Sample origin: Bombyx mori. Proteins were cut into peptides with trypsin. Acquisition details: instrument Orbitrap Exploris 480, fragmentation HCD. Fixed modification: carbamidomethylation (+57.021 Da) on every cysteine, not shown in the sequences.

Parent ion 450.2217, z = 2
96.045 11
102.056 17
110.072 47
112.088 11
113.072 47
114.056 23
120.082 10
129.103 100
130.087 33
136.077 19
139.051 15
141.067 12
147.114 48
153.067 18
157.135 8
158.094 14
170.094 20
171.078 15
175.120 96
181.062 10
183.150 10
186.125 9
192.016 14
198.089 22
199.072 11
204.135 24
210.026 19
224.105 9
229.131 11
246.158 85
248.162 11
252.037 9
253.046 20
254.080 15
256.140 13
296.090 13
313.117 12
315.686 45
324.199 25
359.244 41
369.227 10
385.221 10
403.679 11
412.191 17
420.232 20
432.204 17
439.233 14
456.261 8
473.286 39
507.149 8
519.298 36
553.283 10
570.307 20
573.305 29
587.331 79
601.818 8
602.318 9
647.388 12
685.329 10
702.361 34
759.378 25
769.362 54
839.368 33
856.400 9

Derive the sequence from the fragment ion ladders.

The 2+ precursor at m/z 450.2217 corresponds to a neutral mass of 898.429 Da.

Reading from the C-terminal end, the y series starts at water plus a proton (19.018):
y1 175.120: +156.102 = R
y2 246.158: +71.038 = A
y3 359.244: +113.086 = L/I
y4 473.286: +114.042 = N
y5 587.331: +114.045 = N
y6 702.361: +115.030 = D
y7 759.378: +57.017 = G
MH+ minus the last y ion: 140.06 = N with the terminal +26.02

b series, N-terminal end first, starting from the mass of a proton (1.007):
b1 141.067: +140.060 = N with the terminal +26.02
b2 198.089: +57.022 = G
b3 313.117: +115.028 = D

We match the spectrum to (+26.02)-NGDNNIAR, calculated mass 898.426 Da. These steps cannot tell L from I.

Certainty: highly likely
What each peak is: 175.12 [y1], 246.16 [y2], 587.33 [y5], 113.07 [a1], 359.24 [y3], 473.29 [y4], 702.36 [y6], 759.38 [y7], 198.09 [b2], 170.09 [a2], 570.31 [y5-NH3], 158.09 [y1-NH3], 296.09 [b3-NH3], 141.07 [b1], 313.12 [b3], 112.09 [immonium R-NH3], 229.13 [y2-NH3], 685.33 [y6-NH3], 181.06 [b2-NH3], 456.26 [y4-NH3]